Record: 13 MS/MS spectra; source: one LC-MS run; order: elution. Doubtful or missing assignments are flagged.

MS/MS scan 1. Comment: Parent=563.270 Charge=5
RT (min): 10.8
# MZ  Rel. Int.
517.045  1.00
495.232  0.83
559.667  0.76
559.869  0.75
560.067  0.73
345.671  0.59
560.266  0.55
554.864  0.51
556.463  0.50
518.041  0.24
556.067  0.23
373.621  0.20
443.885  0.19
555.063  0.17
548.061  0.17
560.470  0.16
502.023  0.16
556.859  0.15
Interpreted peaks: none made
Peptide candidates: none found

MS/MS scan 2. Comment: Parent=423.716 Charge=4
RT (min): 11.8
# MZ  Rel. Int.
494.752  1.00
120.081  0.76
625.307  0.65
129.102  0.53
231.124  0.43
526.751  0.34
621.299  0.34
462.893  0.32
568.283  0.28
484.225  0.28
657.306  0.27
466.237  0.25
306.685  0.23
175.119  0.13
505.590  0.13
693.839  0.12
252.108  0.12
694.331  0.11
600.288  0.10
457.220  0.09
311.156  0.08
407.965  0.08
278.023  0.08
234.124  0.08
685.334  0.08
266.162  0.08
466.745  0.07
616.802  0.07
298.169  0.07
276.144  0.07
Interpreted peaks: 494.75 -> y(9)-CH4SO^2+; 120.08 -> immonium F; 625.31 -> y(11)-CH4SO^2+; 526.75 -> y(9)^2+; 621.30 -> y(5); 568.28 -> y(10)-CH4SO^2+; 484.23 -> y(12)^3+; 657.31 -> y(11)^2+; 175.12 -> y(1); 600.29 -> y(10)^2+; 311.16 -> y(5)^2+
Peptide candidates:
1) LKHNFGM[Oxidation]ARPEGYR (fairly high, 90%)
Share of listed intensity explained: 59% | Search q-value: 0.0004 | Protein match: Acetyl-coenzyme A carboxylase carboxyl transferase subunit alpha (accA, B8H2N7) | Stretches of unproven order: L1-K2, G6-R9, P10-Y13

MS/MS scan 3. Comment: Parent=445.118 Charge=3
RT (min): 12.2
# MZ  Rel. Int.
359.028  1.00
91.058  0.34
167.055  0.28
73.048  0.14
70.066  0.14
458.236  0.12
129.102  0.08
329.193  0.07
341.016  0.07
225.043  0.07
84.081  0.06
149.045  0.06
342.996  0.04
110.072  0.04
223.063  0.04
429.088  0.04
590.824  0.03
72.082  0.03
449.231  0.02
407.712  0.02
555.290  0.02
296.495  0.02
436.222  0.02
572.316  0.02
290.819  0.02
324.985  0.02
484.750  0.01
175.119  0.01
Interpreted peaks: none made
Peptide candidates: no confident match

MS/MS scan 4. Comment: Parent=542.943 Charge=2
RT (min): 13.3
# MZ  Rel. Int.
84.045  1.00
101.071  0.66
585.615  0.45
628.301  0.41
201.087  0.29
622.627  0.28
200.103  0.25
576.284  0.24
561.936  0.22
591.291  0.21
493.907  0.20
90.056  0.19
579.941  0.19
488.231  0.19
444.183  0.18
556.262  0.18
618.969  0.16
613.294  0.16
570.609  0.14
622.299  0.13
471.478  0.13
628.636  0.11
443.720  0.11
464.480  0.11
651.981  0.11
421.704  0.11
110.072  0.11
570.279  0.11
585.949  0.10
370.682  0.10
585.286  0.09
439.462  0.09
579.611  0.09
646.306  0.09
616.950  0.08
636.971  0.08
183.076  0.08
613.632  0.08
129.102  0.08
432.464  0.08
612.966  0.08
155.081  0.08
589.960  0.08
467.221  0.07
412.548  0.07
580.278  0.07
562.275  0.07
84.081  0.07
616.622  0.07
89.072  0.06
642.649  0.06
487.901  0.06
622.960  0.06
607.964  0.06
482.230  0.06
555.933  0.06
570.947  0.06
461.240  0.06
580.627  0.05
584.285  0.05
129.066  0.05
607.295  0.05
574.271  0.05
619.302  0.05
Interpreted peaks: none made
Peptide candidates: no confident match

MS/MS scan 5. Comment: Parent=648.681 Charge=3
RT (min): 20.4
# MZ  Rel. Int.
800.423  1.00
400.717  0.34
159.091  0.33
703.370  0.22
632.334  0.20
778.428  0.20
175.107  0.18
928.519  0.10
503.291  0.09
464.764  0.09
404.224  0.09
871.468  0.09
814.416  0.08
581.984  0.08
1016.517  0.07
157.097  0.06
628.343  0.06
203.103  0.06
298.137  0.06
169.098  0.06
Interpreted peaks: 800.42 -> y(8); 400.72 -> y(8)^2+; 159.09 -> immonium W; 703.37 -> y(7); 632.33 -> y(6); 778.43 -> y(16)^2+; 175.11 -> a(2); 928.52 -> y(9); 503.29 -> y(5); 464.76 -> y(9)^2+; 404.22 -> y(4); 871.47 -> y(17)^2+; 1016.52 -> b(10); 203.10 -> b(2); 298.14 -> PAE internal; 169.10 -> PA internal
Peptide candidates:
1) TTWGNKGSAIKPAEVASAR (fairly high, 90%)
Share of listed intensity explained: 92% | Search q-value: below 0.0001 | Protein match: Cytochrome c oxidase polypeptide II (CCNA_01144, A0A0H3C5Q4) | Stretches of unproven order: G4-I10, A16-R19

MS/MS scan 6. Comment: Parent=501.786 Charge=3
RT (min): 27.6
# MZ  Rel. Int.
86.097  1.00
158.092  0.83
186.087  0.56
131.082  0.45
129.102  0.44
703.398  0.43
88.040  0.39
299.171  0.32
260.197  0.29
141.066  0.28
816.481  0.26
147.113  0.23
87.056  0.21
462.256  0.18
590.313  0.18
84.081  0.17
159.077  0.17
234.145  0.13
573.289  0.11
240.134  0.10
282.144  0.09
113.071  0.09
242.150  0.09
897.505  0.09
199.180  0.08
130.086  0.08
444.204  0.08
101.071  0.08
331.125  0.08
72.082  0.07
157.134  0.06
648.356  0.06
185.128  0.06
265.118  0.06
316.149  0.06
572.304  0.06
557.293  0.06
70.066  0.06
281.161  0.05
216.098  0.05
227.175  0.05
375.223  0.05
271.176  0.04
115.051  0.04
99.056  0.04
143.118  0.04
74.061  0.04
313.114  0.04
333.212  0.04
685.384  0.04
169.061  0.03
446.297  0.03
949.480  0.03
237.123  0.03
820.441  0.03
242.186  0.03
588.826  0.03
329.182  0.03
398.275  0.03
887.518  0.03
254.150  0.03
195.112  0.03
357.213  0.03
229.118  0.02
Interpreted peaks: none made
Peptide candidates: not identified
Seems to contain ions of: SAGIKVETASDLVSK, charge 3, m/z 502.28; its peaks: 147.11 -> y(1); 159.08 -> b(2); 216.10 -> b(3); 234.15 -> y(2); 329.18 -> b(4); 333.21 -> y(3); 446.30 -> y(4); 648.36 -> y(6); 685.38 -> b(7); 820.44 -> y(8); 949.48 -> y(9)

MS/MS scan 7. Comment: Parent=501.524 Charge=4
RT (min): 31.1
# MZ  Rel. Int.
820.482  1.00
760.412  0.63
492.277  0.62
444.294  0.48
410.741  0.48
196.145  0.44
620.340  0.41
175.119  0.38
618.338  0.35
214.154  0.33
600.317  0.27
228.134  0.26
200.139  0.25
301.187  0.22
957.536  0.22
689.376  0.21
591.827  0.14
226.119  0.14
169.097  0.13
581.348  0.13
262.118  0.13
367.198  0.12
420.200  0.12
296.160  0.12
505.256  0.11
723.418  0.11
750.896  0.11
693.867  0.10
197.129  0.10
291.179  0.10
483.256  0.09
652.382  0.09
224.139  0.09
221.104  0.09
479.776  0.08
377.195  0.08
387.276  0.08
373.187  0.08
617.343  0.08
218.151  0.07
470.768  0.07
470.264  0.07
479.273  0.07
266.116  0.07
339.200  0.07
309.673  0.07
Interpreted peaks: 820.48 -> y(8); 444.29 -> y(4); 410.74 -> y(8)^2+; 620.34 -> y(12)^2+; 175.12 -> y(1); 600.32 -> b(5)-NH3; 228.13 -> NI internal; 200.14 -> NI-CO internal; 957.54 -> y(9); 591.83 -> y(11)^2+; 226.12 -> PQ internal; 169.10 -> PA internal; 581.35 -> y(5); 262.12 -> FN internal; 420.20 -> GPQH internal; 723.42 -> y(7); 750.90 -> y(14)^2+; 693.87 -> y(13)^2+; 291.18 -> y(5)^2+; 652.38 -> y(6); 479.78 -> y(9)^2+ 13C; 377.20 -> HPAA internal; 387.28 -> y(3); 373.19 -> b(3)-NH3; 617.34 -> b(5); 470.77 -> y(9)-NH3^2+; 479.27 -> y(9)^2+
Peptide candidates:
1) KFNINFGPQHPAAHGVLR (high, 99%)
Share of listed intensity explained: 59% | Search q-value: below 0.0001 | Protein match: NADH-quinone oxidoreductase subunit D (nuoD, Q9A6X4) | Stretches of unproven order: K1-I4, P8-Q9, V16-L17

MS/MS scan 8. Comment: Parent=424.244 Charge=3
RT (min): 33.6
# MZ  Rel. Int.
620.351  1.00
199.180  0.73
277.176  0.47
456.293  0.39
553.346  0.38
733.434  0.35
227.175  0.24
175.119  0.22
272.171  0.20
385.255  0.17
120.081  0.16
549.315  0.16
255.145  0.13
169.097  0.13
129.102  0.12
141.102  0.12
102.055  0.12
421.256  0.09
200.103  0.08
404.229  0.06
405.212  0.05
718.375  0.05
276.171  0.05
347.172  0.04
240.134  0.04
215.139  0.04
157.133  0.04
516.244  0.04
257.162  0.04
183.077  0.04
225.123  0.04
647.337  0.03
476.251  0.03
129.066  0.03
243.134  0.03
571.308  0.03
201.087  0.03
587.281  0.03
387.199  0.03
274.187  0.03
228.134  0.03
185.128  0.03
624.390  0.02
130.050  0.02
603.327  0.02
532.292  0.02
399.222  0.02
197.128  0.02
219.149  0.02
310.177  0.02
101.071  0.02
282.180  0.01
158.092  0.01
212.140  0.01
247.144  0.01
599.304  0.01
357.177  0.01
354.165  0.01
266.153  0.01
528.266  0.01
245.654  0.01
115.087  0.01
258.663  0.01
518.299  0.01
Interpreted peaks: 277.18 -> y(5)^2+; 456.29 -> y(4); 553.35 -> y(5); 175.12 -> y(1); 272.17 -> y(2); 385.26 -> y(3); 120.08 -> immonium F; 255.15 -> y(2)-NH3; 102.06 -> immonium E; 405.21 -> b(3); 718.38 -> b(6); 276.17 -> b(2); 240.13 -> APA internal; 647.34 -> b(5); 387.20 -> b(3)-H2O; 282.18 -> PAL internal; 158.09 -> y(1)-NH3; 518.30 -> b(4)
Peptide candidates:
1) FKELEAPALPR (high, 99%)
Share of listed intensity explained: 39% | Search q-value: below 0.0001 | Protein match: Lipoprotein (CCNA_02747, A0A0H3CD03) | Stretches of unproven order: F1-K2

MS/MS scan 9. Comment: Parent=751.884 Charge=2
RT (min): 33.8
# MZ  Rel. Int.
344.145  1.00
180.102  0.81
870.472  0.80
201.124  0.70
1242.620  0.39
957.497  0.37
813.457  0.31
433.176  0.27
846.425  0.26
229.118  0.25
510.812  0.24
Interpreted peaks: 870.47 -> y(10); 1242.62 -> y(14); 957.50 -> y(11); 813.46 -> y(9); 433.18 -> b(4)
Peptide candidates:
1) IM[Oxidation]GDLSGPLGGGVSAR (fairly high, 90%)
Share of listed intensity explained: 39% | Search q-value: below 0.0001 | Protein match: TonB-dependent receptor (CCNA_01585, A0A0H3C7T0) | Stretches of unproven order: I1-M2, G3-D4, P8-R16

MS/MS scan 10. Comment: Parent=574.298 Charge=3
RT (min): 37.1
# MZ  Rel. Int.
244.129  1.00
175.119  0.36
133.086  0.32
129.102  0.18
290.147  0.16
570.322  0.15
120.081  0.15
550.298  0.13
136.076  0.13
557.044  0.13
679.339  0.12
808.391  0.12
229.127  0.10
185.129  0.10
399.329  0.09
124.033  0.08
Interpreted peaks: 175.12 -> y(1); 290.15 -> y(2); 570.32 -> b(6); 120.08 -> immonium F; 550.30 -> y(4); 679.34 -> y(5); 808.39 -> y(6)
Peptide candidates:
1) KLAAGEITEEEFIDR (fairly high, 90%)
Share of listed intensity explained: 36% | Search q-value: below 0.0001 | Protein match: D-xylonate dehydratase (xylD, Q9A9Z2) | Stretches of unproven order: K1-E6, I7-E9, F12-I13

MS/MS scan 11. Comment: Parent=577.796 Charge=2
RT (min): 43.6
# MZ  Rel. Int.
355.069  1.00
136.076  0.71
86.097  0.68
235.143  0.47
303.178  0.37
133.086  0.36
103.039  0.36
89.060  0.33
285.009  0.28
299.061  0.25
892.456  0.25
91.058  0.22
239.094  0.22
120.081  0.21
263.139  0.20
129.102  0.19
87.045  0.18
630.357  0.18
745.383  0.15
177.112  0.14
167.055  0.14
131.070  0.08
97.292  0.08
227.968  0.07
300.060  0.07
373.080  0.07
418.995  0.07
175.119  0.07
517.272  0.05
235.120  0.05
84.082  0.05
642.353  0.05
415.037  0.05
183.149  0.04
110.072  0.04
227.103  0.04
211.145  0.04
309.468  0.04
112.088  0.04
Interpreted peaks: 136.08 -> immonium Y; 86.10 -> immonium L/I; 235.14 -> a(2); 303.18 -> y(2); 892.46 -> y(7); 120.08 -> immonium F; 263.14 -> b(2); 630.36 -> y(5); 745.38 -> y(6); 175.12 -> y(1); 517.27 -> y(4); 112.09 -> immonium R-NH3
Peptide candidates:
1) VYFDLVDQR (high, 99%)
Share of listed intensity explained: 43% | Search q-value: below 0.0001 | Protein match: 2-oxoglutarate dehydrogenase E1 component (sucA, A0A0H3C4B5) | Stretches of unproven order: V1-Y2, V6-D7

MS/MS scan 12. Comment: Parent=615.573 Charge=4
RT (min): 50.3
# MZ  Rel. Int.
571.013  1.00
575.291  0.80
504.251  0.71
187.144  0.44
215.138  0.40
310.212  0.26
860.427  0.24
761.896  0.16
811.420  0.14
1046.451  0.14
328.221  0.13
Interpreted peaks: 575.29 -> y(5); 504.25 -> y(4); 187.14 -> a(2); 215.14 -> b(2); 310.21 -> b(3)-H2O; 860.43 -> y(8); 328.22 -> b(3)
Peptide candidates:
1) ITIISTDKEVEEQIGDIAQSNR (low, 60%)

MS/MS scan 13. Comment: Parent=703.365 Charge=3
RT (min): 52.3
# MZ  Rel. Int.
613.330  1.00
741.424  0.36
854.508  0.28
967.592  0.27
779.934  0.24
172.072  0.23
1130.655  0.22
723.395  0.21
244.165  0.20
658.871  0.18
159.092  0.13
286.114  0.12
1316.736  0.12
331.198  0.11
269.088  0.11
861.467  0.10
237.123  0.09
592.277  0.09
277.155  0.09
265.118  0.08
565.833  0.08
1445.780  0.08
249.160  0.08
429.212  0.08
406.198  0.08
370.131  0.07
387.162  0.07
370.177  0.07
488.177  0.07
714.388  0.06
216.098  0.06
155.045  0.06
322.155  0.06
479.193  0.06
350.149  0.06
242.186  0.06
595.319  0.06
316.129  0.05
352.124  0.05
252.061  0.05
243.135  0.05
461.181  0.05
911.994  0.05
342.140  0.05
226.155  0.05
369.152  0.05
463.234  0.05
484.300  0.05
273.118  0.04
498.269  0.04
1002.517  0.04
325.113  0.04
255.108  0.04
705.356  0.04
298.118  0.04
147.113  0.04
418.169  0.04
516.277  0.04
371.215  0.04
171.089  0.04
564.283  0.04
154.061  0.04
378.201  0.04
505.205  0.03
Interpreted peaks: none made
Peptide candidates: no peptide assigned

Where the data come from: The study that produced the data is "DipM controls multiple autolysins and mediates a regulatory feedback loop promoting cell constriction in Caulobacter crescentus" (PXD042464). This one is from Caulobacter vibrioides. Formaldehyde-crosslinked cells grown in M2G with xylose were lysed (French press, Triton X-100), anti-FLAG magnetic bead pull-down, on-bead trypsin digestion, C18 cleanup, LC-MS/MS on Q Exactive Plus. The digesting enzyme was trypsin. The mass spectrometer used was Q Exactive Plus, with HCD as the fragmentation method.